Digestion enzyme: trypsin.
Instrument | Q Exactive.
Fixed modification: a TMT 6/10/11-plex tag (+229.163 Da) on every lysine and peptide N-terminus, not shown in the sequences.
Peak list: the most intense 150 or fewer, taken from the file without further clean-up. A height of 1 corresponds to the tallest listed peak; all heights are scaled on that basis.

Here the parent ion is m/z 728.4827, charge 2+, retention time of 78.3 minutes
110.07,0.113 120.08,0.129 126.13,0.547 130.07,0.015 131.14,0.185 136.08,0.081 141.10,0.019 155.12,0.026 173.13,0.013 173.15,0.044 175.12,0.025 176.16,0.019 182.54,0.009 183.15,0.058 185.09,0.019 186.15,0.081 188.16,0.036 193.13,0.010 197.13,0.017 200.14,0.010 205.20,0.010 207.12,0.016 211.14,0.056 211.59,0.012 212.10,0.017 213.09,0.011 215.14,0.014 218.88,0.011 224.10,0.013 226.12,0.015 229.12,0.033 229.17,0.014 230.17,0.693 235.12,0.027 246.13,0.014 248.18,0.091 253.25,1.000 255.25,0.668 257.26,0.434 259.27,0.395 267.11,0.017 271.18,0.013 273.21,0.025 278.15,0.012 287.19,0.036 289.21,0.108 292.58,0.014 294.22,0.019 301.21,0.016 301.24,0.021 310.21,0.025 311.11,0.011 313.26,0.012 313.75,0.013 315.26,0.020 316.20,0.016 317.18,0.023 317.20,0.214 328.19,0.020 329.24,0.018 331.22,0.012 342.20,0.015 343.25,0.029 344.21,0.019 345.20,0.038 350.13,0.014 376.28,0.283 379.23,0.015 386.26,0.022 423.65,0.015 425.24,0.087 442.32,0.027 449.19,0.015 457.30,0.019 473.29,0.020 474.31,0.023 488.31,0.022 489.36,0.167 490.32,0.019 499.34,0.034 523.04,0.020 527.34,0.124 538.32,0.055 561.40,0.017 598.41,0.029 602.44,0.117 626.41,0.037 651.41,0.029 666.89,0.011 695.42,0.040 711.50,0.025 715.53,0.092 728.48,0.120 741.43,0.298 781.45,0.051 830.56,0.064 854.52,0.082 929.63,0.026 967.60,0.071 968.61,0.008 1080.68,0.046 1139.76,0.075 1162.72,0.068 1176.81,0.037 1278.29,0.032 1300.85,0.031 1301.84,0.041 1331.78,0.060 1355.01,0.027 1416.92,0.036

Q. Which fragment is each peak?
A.
376.28: y1 +K
489.36: y2 +I
602.44: y3 +L
715.53: y4 +L
830.56: y5 +D
929.63: y6 +V
1139.76: y8 +PL
317.20: b1 +S
527.34: b3 +PL
626.41: b4 +V
741.43: b5 +D
854.52: b6 +L
967.60: b7 +L
1080.68: b8 +I
289.21: a1
386.26: a2
499.34: a3
598.41: a4
728.48: p²⁺
310.21: int(PLV)
328.19: int(LVD)
342.20: int(DLL)
425.24: int(PLVD)
538.32: int(PLVDL)
651.41: int(PLVDLL)
230.17: intact tag
126.13: reporter
131.14: reporter
968.61: b7+i

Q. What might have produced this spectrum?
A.
* SPLVDLLIK (99%)

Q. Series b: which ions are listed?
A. b1, b3, b4, b5, b6, b7 and b8.

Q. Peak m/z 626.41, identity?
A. It is b4 at m/z 626.41: the first 4 residues (SPLV), charge 1+.

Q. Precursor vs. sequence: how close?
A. Calculated m/z 728.4812 implies an error of +2.1 ppm.

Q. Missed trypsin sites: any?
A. It has none.